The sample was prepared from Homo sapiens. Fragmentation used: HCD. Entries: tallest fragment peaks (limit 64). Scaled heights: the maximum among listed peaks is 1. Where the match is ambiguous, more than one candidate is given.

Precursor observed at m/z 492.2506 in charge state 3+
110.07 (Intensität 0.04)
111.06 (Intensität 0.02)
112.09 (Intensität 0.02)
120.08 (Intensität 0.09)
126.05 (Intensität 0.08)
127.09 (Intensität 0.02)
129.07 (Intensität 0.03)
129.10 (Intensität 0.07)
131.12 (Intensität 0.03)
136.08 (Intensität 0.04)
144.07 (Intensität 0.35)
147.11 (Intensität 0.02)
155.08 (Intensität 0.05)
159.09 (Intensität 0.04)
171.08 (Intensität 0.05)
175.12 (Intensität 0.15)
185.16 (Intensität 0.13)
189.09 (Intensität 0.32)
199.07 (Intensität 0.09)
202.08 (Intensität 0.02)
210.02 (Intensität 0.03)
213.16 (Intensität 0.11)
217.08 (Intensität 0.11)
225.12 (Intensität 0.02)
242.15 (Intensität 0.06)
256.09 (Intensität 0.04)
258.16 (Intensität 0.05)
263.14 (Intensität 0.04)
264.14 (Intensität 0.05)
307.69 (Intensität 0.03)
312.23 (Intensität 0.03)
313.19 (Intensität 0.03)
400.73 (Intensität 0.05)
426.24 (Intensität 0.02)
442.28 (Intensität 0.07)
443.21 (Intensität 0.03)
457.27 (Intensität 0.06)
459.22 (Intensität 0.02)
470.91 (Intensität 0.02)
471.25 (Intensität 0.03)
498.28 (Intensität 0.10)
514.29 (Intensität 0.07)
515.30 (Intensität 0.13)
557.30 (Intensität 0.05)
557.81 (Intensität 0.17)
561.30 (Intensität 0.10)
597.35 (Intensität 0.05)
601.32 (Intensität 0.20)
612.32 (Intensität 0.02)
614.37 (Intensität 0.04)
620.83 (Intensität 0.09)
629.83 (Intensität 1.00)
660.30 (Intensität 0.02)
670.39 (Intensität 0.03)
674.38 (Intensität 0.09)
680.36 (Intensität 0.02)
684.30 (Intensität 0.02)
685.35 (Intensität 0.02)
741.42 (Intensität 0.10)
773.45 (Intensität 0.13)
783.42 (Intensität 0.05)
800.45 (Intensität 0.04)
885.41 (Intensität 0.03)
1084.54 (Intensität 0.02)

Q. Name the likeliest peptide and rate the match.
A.
* DTGSSNLWVPSRR [0.99]

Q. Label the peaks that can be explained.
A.
immonium R-17	112.09
immonium W	159.09
y1	175.12
a2	189.09
b2-18	199.07
int(SN)	202.08
b2	217.08
b3-18	256.09
y4^2	258.16
y5^2	307.69
y6^2	400.73
y7^2	457.27
y4-17	498.28
y8^2	514.29
y4	515.30
y9^2	557.81
y5-17	597.35
y10^2	601.32
y5	614.37
y11-18^2	620.83
y11^2	629.83
y12^2	680.36
y6-17	783.42
y6	800.45

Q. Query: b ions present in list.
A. b2.

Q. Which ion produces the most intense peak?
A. Identity of m/z 629.83: y11^2 - the last 11 residues (GSSNLWVPSRR), charge 2+.

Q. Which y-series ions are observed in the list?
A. y1, y4, y5, y6, y7, y8, y9, y10, y11 and y12.